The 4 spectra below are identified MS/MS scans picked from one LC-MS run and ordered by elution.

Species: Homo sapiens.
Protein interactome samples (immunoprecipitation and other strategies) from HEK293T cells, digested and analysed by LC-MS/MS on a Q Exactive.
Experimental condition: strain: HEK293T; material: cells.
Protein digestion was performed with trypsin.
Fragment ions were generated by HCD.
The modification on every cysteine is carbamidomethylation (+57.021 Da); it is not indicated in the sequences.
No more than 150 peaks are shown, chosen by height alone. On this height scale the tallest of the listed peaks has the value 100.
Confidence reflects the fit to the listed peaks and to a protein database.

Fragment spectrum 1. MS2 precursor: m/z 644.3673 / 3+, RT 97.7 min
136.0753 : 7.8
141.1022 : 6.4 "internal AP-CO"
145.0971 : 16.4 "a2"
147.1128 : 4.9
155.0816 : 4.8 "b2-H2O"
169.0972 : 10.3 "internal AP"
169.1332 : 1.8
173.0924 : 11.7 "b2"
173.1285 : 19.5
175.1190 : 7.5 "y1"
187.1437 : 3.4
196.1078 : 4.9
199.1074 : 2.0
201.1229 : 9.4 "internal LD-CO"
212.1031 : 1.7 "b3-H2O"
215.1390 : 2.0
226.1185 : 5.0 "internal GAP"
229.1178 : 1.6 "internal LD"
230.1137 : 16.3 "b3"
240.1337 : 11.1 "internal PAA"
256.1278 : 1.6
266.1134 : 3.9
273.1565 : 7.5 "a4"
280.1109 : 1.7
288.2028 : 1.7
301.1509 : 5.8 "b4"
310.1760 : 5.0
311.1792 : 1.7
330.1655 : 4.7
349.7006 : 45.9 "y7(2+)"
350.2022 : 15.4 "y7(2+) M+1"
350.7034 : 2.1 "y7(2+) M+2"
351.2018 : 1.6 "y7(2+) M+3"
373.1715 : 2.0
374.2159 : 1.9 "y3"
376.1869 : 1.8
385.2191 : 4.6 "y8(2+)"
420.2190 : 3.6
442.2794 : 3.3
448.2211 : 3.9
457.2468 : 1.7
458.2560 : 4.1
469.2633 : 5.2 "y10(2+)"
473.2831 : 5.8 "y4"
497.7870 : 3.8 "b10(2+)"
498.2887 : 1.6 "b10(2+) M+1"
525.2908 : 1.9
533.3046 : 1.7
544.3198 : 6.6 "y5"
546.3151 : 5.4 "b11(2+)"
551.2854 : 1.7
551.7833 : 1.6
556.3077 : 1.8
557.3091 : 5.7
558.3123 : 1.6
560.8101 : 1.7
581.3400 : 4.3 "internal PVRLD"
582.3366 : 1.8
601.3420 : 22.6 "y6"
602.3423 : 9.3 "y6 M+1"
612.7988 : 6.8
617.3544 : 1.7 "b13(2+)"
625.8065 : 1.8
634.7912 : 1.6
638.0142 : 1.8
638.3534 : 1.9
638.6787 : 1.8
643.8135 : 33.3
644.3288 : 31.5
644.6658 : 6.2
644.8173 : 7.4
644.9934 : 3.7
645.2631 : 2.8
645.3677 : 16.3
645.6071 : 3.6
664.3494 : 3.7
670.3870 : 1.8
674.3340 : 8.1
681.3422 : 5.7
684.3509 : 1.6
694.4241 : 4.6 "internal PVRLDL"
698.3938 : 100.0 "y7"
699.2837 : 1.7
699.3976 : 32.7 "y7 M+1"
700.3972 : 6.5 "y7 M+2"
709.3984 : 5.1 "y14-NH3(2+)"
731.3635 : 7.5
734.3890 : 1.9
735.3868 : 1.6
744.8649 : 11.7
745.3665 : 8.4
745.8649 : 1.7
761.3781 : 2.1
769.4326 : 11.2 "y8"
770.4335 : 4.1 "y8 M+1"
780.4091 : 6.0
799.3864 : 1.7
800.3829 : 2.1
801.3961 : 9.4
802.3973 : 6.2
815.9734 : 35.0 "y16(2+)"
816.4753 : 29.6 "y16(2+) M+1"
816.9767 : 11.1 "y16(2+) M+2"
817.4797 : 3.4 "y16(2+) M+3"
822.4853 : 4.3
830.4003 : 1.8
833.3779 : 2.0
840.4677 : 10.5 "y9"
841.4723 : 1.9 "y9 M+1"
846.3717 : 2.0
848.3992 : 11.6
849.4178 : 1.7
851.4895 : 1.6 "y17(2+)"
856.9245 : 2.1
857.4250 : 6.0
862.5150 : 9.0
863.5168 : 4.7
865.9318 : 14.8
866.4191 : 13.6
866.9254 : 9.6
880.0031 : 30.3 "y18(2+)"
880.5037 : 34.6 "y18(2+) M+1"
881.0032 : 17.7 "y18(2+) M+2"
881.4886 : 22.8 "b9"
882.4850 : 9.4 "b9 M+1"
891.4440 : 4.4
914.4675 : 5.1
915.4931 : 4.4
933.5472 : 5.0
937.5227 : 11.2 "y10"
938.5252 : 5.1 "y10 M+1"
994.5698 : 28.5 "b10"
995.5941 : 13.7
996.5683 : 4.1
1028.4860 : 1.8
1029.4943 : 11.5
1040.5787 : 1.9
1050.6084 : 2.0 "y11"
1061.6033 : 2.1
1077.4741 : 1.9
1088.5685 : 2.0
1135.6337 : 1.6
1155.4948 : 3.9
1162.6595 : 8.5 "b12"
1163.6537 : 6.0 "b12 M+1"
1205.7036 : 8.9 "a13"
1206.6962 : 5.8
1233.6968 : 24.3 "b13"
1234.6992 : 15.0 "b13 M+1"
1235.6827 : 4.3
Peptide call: TAGAPVRLDLPAAPGAVQAR, probability 99%
Intensity explained: 61%; Cleavages seen: 13 of 19; Organism: Homo sapiens; Order not shown by the fragments: T1-A2, P5-D9, Q18-A19

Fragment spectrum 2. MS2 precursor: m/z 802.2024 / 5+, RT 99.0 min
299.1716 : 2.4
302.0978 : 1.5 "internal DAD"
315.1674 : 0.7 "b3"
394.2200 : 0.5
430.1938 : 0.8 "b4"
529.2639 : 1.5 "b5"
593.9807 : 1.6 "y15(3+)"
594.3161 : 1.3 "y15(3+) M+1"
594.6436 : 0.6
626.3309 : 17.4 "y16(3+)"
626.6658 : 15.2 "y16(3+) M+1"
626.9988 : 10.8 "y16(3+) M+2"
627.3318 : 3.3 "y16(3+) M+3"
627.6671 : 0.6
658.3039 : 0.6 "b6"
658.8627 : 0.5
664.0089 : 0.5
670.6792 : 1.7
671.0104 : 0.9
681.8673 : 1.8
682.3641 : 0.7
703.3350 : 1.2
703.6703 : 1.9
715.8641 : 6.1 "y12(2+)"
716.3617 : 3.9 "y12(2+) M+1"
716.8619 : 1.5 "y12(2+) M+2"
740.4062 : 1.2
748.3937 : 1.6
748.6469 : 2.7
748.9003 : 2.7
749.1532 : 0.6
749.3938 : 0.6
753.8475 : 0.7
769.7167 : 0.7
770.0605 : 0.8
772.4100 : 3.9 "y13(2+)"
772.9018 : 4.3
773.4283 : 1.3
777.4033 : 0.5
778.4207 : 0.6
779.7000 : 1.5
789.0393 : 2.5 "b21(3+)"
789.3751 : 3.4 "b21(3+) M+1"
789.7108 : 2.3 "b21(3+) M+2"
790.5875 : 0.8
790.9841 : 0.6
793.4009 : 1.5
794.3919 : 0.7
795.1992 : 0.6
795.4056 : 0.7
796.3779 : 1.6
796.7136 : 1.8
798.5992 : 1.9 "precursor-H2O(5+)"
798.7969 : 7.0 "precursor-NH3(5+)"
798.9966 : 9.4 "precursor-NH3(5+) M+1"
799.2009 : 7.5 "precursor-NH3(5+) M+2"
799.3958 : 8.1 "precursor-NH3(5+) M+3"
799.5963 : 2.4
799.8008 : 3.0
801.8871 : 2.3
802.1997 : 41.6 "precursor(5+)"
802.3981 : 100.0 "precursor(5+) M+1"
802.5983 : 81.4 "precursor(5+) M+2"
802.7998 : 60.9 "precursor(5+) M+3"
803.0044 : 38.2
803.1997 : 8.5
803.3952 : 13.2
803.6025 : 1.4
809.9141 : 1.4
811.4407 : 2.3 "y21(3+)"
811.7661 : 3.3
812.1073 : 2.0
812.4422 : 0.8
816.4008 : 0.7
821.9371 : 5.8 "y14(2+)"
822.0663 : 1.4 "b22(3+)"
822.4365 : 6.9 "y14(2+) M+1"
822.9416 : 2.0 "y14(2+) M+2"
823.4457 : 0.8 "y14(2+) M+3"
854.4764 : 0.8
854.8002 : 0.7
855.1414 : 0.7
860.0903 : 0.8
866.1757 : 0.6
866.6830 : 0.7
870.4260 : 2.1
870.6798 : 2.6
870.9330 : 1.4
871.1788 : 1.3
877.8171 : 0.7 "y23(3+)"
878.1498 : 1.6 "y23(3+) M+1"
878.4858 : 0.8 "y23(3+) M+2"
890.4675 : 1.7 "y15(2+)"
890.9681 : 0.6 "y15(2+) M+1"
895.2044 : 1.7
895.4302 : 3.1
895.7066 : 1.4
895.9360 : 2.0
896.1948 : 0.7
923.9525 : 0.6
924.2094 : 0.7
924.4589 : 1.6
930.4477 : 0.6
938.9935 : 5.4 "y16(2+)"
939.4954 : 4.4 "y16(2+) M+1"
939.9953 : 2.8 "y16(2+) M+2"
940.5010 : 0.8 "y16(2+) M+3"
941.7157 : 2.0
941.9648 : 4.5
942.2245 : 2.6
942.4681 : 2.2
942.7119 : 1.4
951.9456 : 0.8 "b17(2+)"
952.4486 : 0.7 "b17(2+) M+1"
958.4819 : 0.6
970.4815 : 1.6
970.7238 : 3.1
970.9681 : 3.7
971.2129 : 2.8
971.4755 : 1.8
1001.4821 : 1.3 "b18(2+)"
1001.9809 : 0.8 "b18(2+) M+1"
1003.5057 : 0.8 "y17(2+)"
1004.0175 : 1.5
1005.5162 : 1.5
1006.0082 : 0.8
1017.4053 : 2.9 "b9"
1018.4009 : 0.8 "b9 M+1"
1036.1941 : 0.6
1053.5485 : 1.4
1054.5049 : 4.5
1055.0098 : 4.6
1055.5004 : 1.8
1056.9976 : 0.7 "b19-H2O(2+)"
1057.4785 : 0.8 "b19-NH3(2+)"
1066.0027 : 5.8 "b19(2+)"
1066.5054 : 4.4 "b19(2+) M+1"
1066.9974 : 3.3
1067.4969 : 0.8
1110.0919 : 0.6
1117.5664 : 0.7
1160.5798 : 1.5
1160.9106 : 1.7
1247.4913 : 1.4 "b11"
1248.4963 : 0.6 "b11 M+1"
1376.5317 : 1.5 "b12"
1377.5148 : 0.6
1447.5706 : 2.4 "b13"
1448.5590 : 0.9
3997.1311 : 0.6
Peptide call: KDADVEDEDTEEAKTLIVEPHVIPNRGPYPYNQPK, probability 90%
Intensity explained: 70%; Cleavages seen: 16 of 34; Organism: Homo sapiens; Order not shown by the fragments: K1-A3, D7-D9, T10-E11, T15-I17, P24-K35

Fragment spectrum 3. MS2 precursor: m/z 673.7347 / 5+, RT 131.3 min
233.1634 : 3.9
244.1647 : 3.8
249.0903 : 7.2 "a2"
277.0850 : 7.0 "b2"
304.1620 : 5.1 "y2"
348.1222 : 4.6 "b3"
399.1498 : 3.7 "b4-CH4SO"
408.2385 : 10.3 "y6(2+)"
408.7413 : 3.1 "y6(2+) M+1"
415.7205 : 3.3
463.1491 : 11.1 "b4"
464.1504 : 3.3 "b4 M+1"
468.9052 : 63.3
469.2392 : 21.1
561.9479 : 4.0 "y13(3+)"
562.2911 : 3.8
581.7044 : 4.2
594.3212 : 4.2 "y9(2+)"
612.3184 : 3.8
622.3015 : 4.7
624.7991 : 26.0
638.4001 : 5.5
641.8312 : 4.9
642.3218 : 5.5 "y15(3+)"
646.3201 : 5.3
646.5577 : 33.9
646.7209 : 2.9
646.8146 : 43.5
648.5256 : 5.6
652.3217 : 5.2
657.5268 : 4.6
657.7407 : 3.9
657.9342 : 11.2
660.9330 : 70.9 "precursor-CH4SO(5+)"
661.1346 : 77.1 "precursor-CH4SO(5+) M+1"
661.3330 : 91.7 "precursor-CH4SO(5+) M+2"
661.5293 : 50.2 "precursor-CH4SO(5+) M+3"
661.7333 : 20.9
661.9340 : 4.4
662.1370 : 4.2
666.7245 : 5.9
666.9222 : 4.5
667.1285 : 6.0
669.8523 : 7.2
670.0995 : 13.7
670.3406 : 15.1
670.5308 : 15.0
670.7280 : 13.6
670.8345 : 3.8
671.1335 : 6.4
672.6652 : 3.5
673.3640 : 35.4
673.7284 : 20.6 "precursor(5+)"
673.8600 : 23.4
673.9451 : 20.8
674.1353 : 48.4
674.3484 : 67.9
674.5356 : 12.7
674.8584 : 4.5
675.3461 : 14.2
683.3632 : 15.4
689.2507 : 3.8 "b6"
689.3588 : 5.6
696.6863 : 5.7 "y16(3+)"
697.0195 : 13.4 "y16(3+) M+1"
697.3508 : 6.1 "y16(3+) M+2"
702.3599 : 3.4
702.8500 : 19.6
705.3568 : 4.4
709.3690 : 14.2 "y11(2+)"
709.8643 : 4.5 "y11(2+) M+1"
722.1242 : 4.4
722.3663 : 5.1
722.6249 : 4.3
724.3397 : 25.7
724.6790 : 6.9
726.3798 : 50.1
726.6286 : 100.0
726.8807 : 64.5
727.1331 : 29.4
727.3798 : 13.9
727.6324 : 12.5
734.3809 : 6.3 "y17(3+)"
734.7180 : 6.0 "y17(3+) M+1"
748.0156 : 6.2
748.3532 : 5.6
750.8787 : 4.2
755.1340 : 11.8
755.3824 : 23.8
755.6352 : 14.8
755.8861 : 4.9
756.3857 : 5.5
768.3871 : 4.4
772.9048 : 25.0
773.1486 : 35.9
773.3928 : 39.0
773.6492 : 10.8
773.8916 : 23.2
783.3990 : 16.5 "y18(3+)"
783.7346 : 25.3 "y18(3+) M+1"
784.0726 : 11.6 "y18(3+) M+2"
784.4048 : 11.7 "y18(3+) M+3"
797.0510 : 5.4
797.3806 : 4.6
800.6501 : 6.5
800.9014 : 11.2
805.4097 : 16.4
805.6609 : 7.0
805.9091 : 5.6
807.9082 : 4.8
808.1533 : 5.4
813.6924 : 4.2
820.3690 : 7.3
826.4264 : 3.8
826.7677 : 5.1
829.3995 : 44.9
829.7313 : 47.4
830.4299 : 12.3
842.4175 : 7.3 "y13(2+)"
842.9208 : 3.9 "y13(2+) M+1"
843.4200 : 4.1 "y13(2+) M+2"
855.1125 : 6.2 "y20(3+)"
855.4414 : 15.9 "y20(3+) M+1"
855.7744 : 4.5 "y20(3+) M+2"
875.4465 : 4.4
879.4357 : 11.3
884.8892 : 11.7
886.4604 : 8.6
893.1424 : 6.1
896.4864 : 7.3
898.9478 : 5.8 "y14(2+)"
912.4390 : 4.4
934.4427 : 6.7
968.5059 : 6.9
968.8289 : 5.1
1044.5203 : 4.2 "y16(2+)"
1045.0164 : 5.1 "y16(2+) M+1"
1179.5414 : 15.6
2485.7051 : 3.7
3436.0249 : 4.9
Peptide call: M(+15.99)EADPELSKFLYQLHETEKEDLIREER, probability 90%
Intensity explained: 27%; Cleavages seen: 15 of 26; Organism: Homo sapiens; Order not shown by the fragments: M1-E2, P5-E6, S8-K9, H15-E16, T17-E18, K19-D21, L22-E25, E26-R27

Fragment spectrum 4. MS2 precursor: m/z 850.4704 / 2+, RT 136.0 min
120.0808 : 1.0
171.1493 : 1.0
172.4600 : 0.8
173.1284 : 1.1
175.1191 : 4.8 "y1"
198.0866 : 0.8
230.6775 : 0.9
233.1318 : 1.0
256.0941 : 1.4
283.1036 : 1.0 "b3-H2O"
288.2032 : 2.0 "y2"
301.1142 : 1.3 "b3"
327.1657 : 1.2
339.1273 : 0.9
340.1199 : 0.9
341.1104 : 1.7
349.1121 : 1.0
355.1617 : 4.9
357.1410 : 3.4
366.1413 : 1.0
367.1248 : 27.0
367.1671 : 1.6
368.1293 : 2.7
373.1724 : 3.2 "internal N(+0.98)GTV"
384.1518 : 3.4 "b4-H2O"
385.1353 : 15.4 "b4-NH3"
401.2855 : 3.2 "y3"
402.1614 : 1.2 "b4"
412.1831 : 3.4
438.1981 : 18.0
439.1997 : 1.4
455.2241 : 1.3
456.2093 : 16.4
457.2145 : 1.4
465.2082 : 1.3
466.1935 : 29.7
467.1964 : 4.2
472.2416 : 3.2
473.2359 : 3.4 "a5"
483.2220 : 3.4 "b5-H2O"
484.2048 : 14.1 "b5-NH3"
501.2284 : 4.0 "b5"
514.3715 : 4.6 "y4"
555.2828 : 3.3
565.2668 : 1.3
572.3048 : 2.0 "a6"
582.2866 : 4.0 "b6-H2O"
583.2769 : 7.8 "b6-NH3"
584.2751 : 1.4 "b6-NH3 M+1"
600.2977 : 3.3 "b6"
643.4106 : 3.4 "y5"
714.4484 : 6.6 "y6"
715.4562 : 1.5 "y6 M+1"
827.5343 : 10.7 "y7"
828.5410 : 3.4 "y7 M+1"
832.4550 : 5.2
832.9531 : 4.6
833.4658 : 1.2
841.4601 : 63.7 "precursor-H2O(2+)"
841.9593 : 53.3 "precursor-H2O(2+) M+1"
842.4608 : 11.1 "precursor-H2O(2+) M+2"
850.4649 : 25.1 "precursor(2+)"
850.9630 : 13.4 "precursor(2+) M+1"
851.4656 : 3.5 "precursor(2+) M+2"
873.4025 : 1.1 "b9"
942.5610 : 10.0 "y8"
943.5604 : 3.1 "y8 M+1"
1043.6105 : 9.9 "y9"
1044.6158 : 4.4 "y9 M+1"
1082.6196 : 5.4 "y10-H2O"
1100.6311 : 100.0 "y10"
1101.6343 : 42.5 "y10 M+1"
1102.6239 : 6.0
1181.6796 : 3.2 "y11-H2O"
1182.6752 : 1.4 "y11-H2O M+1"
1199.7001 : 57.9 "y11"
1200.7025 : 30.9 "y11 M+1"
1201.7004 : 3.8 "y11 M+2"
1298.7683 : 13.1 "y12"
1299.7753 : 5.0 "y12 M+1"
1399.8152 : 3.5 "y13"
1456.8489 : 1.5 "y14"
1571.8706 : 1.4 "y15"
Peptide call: QN(+0.98)GTVVGTDIAELLLR, probability 99%
Intensity explained: 79%; Cleavages seen: 15 of 15; Organism: Homo sapiens; Order not shown by the fragments: none